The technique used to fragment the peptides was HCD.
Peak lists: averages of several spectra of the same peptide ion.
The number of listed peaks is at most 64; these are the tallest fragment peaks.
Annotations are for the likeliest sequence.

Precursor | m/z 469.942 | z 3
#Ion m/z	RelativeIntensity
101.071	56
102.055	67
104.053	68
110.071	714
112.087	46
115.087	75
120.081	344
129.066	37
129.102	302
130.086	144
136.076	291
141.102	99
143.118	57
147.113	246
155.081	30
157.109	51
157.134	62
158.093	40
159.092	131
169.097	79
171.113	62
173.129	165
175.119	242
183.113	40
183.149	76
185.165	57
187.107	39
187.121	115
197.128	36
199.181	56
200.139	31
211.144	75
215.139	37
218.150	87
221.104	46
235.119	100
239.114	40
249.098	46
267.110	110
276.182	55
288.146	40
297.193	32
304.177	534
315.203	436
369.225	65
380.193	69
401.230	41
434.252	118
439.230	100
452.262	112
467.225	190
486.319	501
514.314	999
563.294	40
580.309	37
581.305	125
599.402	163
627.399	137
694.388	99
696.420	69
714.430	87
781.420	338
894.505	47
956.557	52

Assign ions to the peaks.
b4: 514.314
Imm-H: 110.071
b2: 304.177
a4: 486.319
y3: 315.203
Imm-F: 120.081
y7: 781.420
y1-H2O: 129.102
y1: 147.113
int. SLEH: 467.225
a5: 599.402
y1-NH3: 130.086
b5: 627.399
y5: 581.305
y4-H2O: 434.252
y4: 452.262
int. EH: 267.110
int. HP: 235.119
y6: 694.388
int. PA-CO: 141.102
y2: 218.150
b6: 714.430
int. PA: 169.097
int. PL-CO: 183.149
int. PL: 211.144
int. LEH: 380.193
b6-H2O: 696.420
Imm-E: 102.055
a2: 276.182
b8: 956.557
y8: 894.505
int. EH-H2O: 249.098
Imm-R-NH3: 112.087
b3: 401.230
int. EH-CO: 239.114
y5-H2O: 563.294
y3-H2O: 297.193
y2-H2O: 200.139

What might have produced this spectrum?
RFPLISLEHPAK (secure)

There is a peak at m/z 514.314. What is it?
The ion b4 accounts for m/z 514.314: the first 4 residues (RFPL), charge 1+.